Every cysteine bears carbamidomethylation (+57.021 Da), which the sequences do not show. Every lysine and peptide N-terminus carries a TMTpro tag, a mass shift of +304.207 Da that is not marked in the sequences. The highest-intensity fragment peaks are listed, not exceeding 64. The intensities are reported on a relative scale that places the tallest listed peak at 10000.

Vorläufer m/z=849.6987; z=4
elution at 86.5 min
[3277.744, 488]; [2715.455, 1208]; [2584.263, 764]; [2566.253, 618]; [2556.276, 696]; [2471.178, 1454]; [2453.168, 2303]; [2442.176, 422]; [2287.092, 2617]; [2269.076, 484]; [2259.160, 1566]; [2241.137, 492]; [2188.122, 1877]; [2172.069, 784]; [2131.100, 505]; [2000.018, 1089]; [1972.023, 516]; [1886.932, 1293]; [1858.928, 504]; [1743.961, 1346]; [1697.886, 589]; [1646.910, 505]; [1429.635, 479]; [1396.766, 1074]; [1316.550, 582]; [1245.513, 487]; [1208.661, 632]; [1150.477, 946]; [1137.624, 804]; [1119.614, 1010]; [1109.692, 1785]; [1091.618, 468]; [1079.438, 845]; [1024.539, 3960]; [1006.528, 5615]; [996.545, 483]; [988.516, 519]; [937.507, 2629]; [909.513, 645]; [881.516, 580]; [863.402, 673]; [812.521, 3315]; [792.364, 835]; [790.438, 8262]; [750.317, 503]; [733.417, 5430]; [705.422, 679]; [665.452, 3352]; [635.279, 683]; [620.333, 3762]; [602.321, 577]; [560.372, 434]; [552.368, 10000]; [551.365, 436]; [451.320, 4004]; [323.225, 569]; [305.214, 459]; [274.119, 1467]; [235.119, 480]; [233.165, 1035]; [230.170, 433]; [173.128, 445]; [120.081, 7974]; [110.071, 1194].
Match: GNSGLGFSIAGGTDNPHIGDDPSIFITK
How sure: 99%
Modified residues: only the fixed ones
Precursor error: +0.1 ppm
Matched intensity: 86%
Protein: Disks large homolog 4 (Dlg4, P31016)
Observed mass: 3394.766 Da
Assignments:
[3277.744, 488] unknown; [2715.455, 1208] unknown; [2584.263, 764] b24; [2566.253, 618] b24-H2O; [2556.276, 696] a24; [2471.178, 1454] b23; [2453.168, 2303] b23-H2O; [2442.176, 422] unknown; [2287.092, 2617] b21; [2269.076, 484] b21-H2O; [2259.160, 1566] y19; [2241.137, 492] y19-H2O; [2188.122, 1877] y18; [2172.069, 784] b20; [2131.100, 505] y17; [2000.018, 1089] b18; [1972.023, 516] a18; [1886.932, 1293] b17; [1858.928, 504] a17; [1743.961, 1346] y13; [1697.886, 589] unknown; [1646.910, 505] y12; [1429.635, 479] unknown; [1396.766, 1074] y10; [1316.550, 582] unknown; [1245.513, 487] unknown; [1208.661, 632] b10; [1150.477, 946] unknown; [1137.624, 804] b9; [1119.614, 1010] b9-H2O; [1109.692, 1785] y7; [1091.618, 468] unknown; [1079.438, 845] unknown; [1024.539, 3960] b8; [1006.528, 5615] b8-H2O; [996.545, 483] a8; [988.516, 519] unknown; [937.507, 2629] b7; [909.513, 645] a7; [881.516, 580] unknown; [863.402, 673] unknown; [812.521, 3315] y4; [792.364, 835] unknown; [790.438, 8262] b6; [750.317, 503] unknown; [733.417, 5430] b5; [705.422, 679] a5; [665.452, 3352] y3; [635.279, 683] internal PHIGDD; [620.333, 3762] b4; [602.321, 577] b4-H2O; [560.372, 434] unknown; [552.368, 10000] y2; [551.365, 436] unknown; [451.320, 4004] y1; [323.225, 569] unknown; [305.214, 459] intact tag; [274.119, 1467] unknown; [235.119, 480] internal PH; [233.165, 1035] unknown; [230.170, 433] unknown; [173.128, 445] unknown; [120.081, 7974] F immonium; [110.071, 1194] H immonium.

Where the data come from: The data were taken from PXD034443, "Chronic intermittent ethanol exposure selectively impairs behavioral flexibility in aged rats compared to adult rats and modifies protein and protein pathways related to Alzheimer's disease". The sample originates from Rattus norvegicus. The sample: material: hippocampus; time: aged (70 weeks old at start); tmt mix: ethanol gavage and water gavage rats; fraction: 3. Digestion: trypsin. Analysis was carried out on Q Exactive HF.